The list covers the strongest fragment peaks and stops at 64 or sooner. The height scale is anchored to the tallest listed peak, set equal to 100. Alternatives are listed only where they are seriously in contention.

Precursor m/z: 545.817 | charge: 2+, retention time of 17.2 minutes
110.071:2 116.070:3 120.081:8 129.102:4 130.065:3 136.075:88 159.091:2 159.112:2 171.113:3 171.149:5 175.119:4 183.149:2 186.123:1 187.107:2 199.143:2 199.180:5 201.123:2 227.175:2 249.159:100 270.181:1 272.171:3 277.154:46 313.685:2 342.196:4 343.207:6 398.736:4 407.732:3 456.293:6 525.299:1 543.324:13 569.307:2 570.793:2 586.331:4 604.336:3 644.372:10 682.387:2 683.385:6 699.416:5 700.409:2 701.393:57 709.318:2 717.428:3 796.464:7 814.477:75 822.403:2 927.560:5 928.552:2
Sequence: YLLGTSLARP (99%)
Modified residues: none
Formula: C50H83N13O14
Theoretical neutral mass: 1089.6182 Da
Intensity explained: 86%
Bond coverage: 9 of 9
Organism: Homo sapiens
Order taken from the database: none
Fragment assignments:
* 249.159 = a2
* 136.075 = imm. Y
* 814.477 = y8
* 701.393 = y7
* 277.154 = b2
* 543.324 = y5
* 644.372 = y6
* 796.464 = y8-H2O
* 456.293 = y4
* 683.385 = y7-H2O
* 343.207 = y3
* 927.560 = y9
* 199.180 = int(LL-CO)
* 398.736 = y8-H2O^2
* 342.196 = y7-H2O^2
* 116.070 = y1
* 272.171 = y2
* 171.113 = int(LG)
* 313.685 = y6-H2O^2
* 227.175 = int(LL)
* 201.123 = int(SL)

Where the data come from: Species of origin: Homo sapiens. Fragmentation was carried out by HCD.